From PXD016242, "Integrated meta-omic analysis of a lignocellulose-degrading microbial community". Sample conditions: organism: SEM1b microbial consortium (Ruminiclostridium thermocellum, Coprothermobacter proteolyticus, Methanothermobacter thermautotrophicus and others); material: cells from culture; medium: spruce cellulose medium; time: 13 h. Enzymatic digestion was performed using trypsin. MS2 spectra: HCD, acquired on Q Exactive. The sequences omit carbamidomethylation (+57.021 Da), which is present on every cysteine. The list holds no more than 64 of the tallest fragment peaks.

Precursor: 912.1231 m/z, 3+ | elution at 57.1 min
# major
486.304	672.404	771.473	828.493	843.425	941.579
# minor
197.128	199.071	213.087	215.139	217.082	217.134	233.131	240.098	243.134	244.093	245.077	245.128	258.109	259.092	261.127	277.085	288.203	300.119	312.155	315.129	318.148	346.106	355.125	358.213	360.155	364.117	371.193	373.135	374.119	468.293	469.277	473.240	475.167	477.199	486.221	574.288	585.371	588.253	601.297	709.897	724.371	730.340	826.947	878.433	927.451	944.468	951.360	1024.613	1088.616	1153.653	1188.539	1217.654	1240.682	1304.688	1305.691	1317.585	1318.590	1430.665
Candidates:
1) LEQDPFLTDEELSEM[+15.9949]LGVSVPTIR (0.99)
Elemental formula: C119H192N28O43S
Error: +2.0 ppm
Share of listed intensity explained: 94%
Backbone bonds with an ion: 18 of 23
Species: Acetivibrio thermocellus
Measured neutral mass: 2733.347 Da
Assignments: 197.128 [internal VP] | 199.071 [internal TD-H2O] | 213.087 [internal DP] | 215.139 [a(2)] | 217.082 [internal TD] | 217.134 [internal PF-CO] | 233.131 [internal M[+15.9949]L-CO] | 240.098 [internal EQ-H2O] | 243.134 [b(2)] | 244.093 [internal QD] | 245.077 [internal DE] | 245.128 [internal PF] | 258.109 [internal EQ] | 259.092 [internal EE] | 261.127 [internal M[+15.9949]L] | 277.085 [internal EM[+15.9949]] | 288.203 [y(2)] | 318.148 [internal M[+15.9949]LG] | 346.106 [internal SEM[+15.9949]-H2O] | 355.125 [internal EQD-H2O] | 358.213 [internal PFL] | 360.155 [internal DPF] | 364.117 [internal SEM[+15.9949]] | 371.193 [b(3)] | 373.135 [internal EQD] | 374.119 [internal DEE] | 468.293 [y(4)-H2O] | 469.277 [y(4)-NH3] | 473.240 [internal DPFL] | 475.167 [internal TDEE] | 477.199 [internal LSEM[+15.9949]] | 486.221 [b(4)] | 486.304 [y(4)] | 574.288 [internal PFLTD] | 585.371 [y(5)] | 672.404 [y(6)] | 730.340 [b(6)] | 771.473 [y(7)] | 828.493 [y(8)] | 843.425 [b(7)] | 927.451 [b(8)-NH3] | 941.579 [y(9)] | 944.468 [b(8)] | 1024.613 [y(10)-CH4SO] | 1088.616 [y(10)] | 1153.653 [y(11)-CH4SO] | 1188.539 [b(10)] | 1217.654 [y(11)] | 1240.682 [y(12)-CH4SO] | 1304.688 [y(12)] | 1305.691 [y(12) isotope] | 1317.585 [b(11)] | 1318.590 [b(11) isotope] | 1430.665 [b(12)]